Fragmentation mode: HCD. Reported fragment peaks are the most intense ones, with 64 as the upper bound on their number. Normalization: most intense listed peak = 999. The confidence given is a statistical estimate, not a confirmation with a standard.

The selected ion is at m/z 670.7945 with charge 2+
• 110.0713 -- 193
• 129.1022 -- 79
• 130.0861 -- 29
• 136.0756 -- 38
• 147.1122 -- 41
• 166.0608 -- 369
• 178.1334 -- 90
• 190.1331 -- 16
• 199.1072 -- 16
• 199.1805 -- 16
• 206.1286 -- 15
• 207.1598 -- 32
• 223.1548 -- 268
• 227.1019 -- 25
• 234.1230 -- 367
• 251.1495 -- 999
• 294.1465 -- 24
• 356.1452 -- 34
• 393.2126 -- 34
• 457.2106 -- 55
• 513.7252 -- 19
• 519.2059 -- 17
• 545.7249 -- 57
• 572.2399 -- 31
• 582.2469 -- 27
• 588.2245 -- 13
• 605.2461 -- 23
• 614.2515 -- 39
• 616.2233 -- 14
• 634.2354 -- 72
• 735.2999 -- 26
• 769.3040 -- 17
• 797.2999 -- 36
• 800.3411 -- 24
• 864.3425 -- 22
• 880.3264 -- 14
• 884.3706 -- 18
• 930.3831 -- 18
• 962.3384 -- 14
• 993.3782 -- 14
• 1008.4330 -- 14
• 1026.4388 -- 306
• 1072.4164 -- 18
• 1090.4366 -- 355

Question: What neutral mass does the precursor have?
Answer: It comes to 1339.574 Da, via (m/z − 1.00728) × 2.

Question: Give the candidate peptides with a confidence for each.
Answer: LHPEEYDYM(+15.99)K
Assignment confidence: secure

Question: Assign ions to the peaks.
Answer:
251.1495 b2
1090.4366 y8
1026.4388 y8-CH4SO
223.1548 a2
110.0713 immonium H
129.1022 y1-H2O
634.2354 int PEEYD
545.7249 y8++
457.2106 y3
147.1122 y1
614.2515 y9++
136.0756 immonium Y
797.2999 int PEEYDY
356.1452 int PEE
393.2126 y3-CH4SO
572.2399 y4
130.0861 y1-NH3
735.2999 y5
227.1019 int PE
294.1465 y2
800.3411 y6-CH4SO
605.2461 y9-H2O++
864.3425 y6
513.7252 y8-CH4SO++
1072.4164 y8-H2O
884.3706 b7
519.2059 int PEEY
199.1072 int PE-CO
993.3782 y7

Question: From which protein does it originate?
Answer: Calumenin (CALU, O43852), residues 180 to 189.

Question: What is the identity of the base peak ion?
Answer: At m/z 251.1495: b2, corresponding to the first 2 residues (LH), charge 1+.